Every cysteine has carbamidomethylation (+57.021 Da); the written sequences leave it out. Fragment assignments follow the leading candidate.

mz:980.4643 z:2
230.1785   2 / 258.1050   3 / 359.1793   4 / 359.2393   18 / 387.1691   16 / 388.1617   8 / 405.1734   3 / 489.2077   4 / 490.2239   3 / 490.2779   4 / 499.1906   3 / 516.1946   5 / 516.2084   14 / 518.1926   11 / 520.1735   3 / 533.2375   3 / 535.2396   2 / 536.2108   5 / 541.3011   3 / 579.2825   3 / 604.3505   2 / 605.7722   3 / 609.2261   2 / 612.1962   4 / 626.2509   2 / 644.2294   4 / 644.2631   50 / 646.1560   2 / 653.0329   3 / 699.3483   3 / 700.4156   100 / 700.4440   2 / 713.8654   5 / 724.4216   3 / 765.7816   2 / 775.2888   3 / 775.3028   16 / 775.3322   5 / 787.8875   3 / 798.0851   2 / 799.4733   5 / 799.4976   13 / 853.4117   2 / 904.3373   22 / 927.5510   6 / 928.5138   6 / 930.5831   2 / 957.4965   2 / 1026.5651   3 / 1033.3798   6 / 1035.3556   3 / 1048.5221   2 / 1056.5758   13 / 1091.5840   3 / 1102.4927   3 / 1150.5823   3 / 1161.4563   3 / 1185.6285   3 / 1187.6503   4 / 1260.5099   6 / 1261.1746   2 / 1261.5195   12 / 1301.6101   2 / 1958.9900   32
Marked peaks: 359.2393 y3 +LAR | 490.2779 y4 +M | 700.4156 y6 +PL | 799.4976 y7 +V | 927.5510 y8 +Q | 1056.5758 y9 +E | 1185.6285 y10 +E | 387.1691 b3 +[-17.0265]-QQF | 516.2084 b4 +E | 644.2631 b5 +Q | 775.3028 b6 +M | 904.3373 b7 +E | 1033.3798 b8 +E | 1161.4563 b9 +Q | 1260.5099 b10 +V | 713.8654 y12-H2O^2+ | 499.1906 b4-NH3 | 626.2509 b5-H2O | 405.1734 int QFE | 518.1926 int EQME | 533.2375 int QFEQ
Possible identities:
* [-17.0265]-QQFEQMEEQVPLMLAR [high]
Modified residues: cyclisation to pyroglutamate on the N-terminus | Formula: C85H134N22O27S2 | Theoretical neutral mass: 1958.9230 Da | Explained intensity: 64% | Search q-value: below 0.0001

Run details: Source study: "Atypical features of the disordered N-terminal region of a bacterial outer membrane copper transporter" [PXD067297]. The sample originates from Caulobacter vibrioides NA1000. Sample conditions: strain: NA1000; medium: PYE. Digested with trypsin. Instrument = timsTOF Pro.